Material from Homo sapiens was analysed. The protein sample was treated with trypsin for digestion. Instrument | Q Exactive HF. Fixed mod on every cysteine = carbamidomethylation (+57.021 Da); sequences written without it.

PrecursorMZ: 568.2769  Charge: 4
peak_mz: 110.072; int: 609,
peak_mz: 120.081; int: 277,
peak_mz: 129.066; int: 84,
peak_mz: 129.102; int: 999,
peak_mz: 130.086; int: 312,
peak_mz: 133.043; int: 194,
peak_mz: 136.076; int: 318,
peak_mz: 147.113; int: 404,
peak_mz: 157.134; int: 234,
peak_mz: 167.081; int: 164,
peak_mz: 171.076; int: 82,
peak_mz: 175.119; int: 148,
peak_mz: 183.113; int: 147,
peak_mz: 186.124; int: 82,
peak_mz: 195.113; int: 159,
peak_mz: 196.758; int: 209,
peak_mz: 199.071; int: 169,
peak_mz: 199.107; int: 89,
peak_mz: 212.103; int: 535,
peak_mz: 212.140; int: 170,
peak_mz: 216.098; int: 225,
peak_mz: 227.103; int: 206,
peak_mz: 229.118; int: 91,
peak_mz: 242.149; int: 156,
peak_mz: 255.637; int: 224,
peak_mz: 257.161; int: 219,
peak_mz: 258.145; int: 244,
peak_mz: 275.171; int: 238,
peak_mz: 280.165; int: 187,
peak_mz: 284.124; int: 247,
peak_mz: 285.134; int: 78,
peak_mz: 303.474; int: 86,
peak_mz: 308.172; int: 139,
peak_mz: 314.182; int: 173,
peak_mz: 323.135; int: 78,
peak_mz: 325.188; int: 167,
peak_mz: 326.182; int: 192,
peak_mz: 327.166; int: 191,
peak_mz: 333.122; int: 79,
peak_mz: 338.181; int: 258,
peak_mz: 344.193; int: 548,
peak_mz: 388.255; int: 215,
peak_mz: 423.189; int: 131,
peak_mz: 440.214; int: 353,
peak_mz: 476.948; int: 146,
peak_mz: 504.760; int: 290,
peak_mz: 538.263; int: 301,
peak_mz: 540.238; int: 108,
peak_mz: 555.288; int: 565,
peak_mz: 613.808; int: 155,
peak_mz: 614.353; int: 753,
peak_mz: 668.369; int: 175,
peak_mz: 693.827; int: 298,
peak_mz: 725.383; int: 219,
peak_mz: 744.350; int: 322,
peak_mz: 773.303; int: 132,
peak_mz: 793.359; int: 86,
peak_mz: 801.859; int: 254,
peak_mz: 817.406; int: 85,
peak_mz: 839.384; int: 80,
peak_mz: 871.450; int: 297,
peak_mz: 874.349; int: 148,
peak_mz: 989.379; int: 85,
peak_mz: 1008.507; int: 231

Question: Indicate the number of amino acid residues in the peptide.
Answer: The peptide is 19 residues long.

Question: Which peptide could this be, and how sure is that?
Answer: KSQPNLDTCAFHEQPELQK
Match confidence: secure, 99%

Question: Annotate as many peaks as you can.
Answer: y1 +K = 147.11; y2 +Q = 275.17; y3 +L = 388.26; y5 +PE = 614.35; y7 +EQ = 871.45; y8 +H = 1008.51; y8^2 = 504.76; y10^2 +AF = 613.81; y11^2 +C = 693.83; y12^2 +T = 744.35; y13^2 +D = 801.86; b3 +KSQ = 344.19; b5 +PN = 555.29; b6 +L = 668.37; y1-18 = 129.10; y1-17 = 130.09; y2-18 = 257.16; y2-17 = 258.15; y6-17 = 725.38; y13-17^2 = 793.36; b2-17 = 199.11; b3-18 = 326.18; b3-17 = 327.17; b5-17 = 538.26; internal PN = 212.10; internal SQ = 216.10; internal PE = 227.10; internal LD = 229.12; internal LQ = 242.15; internal FH = 285.13; internal PNL = 325.19; internal TCA = 333.12; internal PNLD = 440.21; immonium H = 110.07; immonium F = 120.08; immonium C(cam) = 133.04

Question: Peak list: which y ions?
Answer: y1, y2, y3, y5, y7, y8, y10, y11, y12 and y13.

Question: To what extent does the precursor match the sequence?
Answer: Computed m/z 568.2772, giving -0.5 ppm error.